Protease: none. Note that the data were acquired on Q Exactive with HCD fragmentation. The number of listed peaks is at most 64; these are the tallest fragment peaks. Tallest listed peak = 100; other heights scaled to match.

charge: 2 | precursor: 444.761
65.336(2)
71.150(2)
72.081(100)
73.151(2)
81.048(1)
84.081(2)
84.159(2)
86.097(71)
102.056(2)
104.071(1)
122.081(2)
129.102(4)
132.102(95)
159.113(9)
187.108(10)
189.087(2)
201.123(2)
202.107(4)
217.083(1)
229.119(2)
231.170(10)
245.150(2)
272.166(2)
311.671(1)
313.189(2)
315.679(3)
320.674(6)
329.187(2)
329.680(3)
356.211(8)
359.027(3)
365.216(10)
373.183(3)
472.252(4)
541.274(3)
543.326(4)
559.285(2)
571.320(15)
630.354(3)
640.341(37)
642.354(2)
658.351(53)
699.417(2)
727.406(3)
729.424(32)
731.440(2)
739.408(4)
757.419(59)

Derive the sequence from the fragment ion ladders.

Charge 2+ and m/z 444.761 put the neutral mass of the precursor at 887.507 Da.

Take a proton (1.007) as the start and read the b series from the N-terminus:
b2 217.083: +216.076 = possibly C + L/I, or D + T, or E + S (order not shown)
b3 373.183: +156.100 = R
b4 472.252: +99.069 = V
b5 571.320: +99.068 = V
b6 658.351: +87.031 = S
b7 757.419: +99.068 = V
Last b ion to MH+ minus water: 113.09 = L/I

So far the sequence reads <gap 216.076>RVVSVL, with masses in place of the unread parts. Leu and Ile weigh the same, so both are written L.

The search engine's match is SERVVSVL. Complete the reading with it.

216.076: SE, 216.075 by calculation
Peptide mass: 887.508 Da (calculated).

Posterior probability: 99%
Peak assignments:
72.081 Imm-V
132.102 y_1
86.097 Imm-L/I
757.419 b_7
658.351 b_6
640.341 b_6-H2O
729.424 a_7
571.320 b_5
231.170 y_2
187.108 int(VS)
159.113 int(VS-CO)
320.674 b_6-H2O^2
543.326 a_5
739.408 b_7-H2O
472.252 b_4
630.354 a_6
373.183 b_3
329.680 b_6^2
189.087 a_2
102.056 Imm-E
217.083 b_2